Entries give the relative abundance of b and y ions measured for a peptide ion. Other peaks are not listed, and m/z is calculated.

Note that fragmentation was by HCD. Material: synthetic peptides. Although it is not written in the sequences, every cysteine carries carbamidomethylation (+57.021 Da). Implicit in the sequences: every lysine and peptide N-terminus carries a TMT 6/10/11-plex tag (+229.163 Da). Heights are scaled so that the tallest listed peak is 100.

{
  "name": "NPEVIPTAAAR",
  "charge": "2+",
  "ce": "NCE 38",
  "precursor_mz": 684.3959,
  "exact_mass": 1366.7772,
  "mass": [175.119,246.156,317.193,344.213,388.230,441.266,489.278,570.308,586.331,669.377,699.415,782.461,798.483,927.526,980.561,1024.579,1051.599],
  "relInt": [39,4,2,100,4,3,2,35,32,44,12,37,17,5,4,58,2],
  "ion": ["y(1)","y(2)","y(3)","b(1)","y(4)","b(2)","y(5)","b(3)","y(6)","b(4)","y(7)","b(5)","y(8)","y(9)","b(7)","y(10)","b(8)"]
}

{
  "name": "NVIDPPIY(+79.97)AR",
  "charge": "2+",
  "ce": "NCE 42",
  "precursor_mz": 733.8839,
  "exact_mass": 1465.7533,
  "mass": [175.119,246.156,344.213,443.282,489.186,556.366,671.393,699.323,768.445,796.375],
  "relInt": [23,5,48,29,4,11,57,9,4,100],
  "ion": ["y(1)","y(2)","b(1)","b(2)","y(3)","b(3)","b(4)","y(5)","b(5)","y(6)"]
}

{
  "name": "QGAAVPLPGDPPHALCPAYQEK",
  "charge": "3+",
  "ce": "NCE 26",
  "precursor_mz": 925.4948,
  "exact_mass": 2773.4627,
  "mass": [358.229,376.276,486.287,505.318,557.324,633.377,656.393,723.374,733.901,769.420,771.900,796.440,820.427,825.962,866.530,905.977,954.977,964.530,1060.046,1124.561,1135.631,1237.645,1308.682,1445.741,1542.794],
  "relInt": [3,4,2,2,6,2,28,9,8,11,5,2,100,9,12,7,8,16,4,7,32,4,3,1,1],
  "ion": ["b(1)","y(1)","b(3)","y(2)","b(4)","y(3)","b(5)","y(10)²⁺","b(13)²⁺","b(14)²⁺","y(11)²⁺","y(4)","y(12)²⁺","b(15)²⁺","b(7)","b(16)²⁺","y(15)²⁺","y(6)","y(17)²⁺","y(7)","b(10)","y(8)","y(9)","y(10)","y(11)"]
}

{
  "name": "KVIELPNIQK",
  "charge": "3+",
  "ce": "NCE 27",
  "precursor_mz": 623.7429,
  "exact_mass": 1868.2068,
  "mass": [343.752,376.276,400.294,414.761,464.815,471.303,504.334,521.357,569.884,617.418,626.905,683.447,731.461,747.476,828.514,928.623,941.598,1041.707,1070.641],
  "relInt": [4,9,17,54,31,7,26,100,8,10,27,27,8,5,42,7,7,24,7],
  "ion": ["b(2)²⁺","y(1)","b(3)²⁺","y(5)²⁺","b(4)²⁺","y(6)²⁺","y(2)","b(5)²⁺","b(6)²⁺","y(3)","b(7)²⁺","b(8)²⁺","y(4)","b(9)²⁺","y(5)","b(4)","y(6)","b(5)","y(7)"]
}